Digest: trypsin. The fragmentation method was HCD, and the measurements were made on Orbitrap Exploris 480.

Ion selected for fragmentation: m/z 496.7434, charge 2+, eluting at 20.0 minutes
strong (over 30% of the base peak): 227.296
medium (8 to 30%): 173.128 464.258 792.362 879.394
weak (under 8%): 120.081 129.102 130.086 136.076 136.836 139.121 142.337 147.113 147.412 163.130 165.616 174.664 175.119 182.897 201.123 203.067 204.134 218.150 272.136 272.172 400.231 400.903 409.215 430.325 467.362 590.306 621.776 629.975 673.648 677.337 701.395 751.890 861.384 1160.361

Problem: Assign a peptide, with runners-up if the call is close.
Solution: LSDSW[+3.9949]QPR (prob. 0.90)

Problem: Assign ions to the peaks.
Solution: 173.128 a2, 175.119 y1, 201.123 b2, 272.172 y2, 400.231 y3, 590.306 y4, 677.337 y5, 792.362 y6, 861.384 y7-H2O, 879.394 y7